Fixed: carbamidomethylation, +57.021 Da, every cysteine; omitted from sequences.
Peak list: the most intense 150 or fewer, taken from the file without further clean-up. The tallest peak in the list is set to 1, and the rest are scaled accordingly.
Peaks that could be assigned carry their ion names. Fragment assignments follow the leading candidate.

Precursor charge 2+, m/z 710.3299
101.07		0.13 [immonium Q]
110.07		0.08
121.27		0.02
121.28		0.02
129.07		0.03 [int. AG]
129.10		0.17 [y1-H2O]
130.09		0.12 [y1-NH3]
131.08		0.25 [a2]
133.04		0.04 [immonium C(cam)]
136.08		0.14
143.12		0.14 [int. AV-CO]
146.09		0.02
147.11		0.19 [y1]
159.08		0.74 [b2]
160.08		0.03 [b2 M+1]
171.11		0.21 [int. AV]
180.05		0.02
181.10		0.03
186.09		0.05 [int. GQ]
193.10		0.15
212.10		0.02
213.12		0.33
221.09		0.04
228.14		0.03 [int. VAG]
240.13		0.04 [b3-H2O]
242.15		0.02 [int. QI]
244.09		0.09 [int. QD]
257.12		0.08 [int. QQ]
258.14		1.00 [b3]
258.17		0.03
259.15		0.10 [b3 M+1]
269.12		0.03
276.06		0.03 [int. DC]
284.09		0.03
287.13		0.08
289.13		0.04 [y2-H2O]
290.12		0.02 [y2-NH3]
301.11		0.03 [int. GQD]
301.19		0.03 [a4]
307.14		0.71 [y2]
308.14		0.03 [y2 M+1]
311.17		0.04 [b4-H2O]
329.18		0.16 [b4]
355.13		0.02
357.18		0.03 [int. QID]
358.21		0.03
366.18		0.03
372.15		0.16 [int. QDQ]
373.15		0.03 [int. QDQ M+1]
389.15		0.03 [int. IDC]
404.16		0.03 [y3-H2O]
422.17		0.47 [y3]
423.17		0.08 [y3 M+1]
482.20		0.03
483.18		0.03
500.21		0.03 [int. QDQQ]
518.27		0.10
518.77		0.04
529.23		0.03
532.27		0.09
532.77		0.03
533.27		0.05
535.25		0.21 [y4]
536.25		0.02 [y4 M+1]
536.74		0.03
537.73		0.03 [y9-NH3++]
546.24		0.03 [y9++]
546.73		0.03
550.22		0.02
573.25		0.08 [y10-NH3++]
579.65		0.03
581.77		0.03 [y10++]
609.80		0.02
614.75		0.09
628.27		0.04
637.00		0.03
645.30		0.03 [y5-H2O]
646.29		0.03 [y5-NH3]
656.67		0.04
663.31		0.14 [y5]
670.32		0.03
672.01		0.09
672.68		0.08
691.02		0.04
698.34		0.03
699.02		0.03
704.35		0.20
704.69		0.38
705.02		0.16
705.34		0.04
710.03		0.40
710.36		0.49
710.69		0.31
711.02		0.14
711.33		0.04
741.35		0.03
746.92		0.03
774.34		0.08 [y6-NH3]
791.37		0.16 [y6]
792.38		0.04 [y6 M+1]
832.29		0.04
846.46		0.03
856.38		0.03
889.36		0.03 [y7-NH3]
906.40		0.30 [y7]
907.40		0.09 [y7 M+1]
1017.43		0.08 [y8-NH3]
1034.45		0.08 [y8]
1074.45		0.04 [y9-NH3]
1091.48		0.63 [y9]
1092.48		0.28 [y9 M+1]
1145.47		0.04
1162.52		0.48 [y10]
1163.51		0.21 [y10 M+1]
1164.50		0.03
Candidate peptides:
1. SAVAGQDQQIDCK: 0.99
Modified residues: only the fixed ones; Precursor mass error: -0.5 ppm; Bond coverage: 11 of 12; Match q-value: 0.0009; Source protein: EF-hand domain-containing protein (NEMVEDRAFT_v1g81972, A7RI54); Position in protein: 9-21; Termini: one end was not made by the enzyme

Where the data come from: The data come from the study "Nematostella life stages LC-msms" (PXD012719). Origin (species): Nematostella vectensis. Digestion was done with trypsin. Spectra from Q Exactive, fragmentation method HCD.